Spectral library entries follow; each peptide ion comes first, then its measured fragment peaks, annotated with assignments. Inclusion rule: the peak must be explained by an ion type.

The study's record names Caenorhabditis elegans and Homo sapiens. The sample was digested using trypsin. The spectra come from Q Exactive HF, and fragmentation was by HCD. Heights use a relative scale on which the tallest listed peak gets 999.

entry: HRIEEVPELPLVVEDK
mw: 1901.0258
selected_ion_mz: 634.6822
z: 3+
mz: [147.112, 262.139, 310.211, 340.186, 373.175, 391.180, 490.250, 536.292, 589.320, 665.336, 702.398, 736.407, 764.406, 799.456, 912.546, 990.497, 1138.630]
h: [516, 374, 431, 375, 162, 201, 375, 162, 385, 969, 191, 290, 934, 999, 150, 719, 180]
annotation: ["y1+", "y2+", "int(PLV)", "int(PEL)", "y3-H2O+", "y3+", "y4+", "b4+", "y5+", "b5+", "y6+", "a6+", "b6+", "y7+", "y8+", "b8+", "y10+"]
Est. probability: 99%

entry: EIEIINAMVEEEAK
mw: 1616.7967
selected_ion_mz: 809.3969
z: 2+
mz: [129.102, 130.086, 147.113, 201.122, 215.139, 218.150, 225.122, 243.133, 354.167, 372.177, 467.251, 476.235, 605.275, 704.345, 835.387, 906.412, 1020.458, 1133.547, 1246.627]
h: [299, 134, 328, 165, 999, 125, 464, 558, 280, 472, 130, 123, 238, 214, 258, 149, 402, 394, 152]
annotation: ["y1-H2O+", "y1-NH3+", "y1+", "y2-NH3+", "a2+", "y2+", "b2-H2O+", "b2+", "b3-H2O+", "b3+", "b4-H2O+", "y4+", "y5+", "y6+", "y7+", "y8+", "y9+", "y10+", "y11+"]
Est. probability: 90%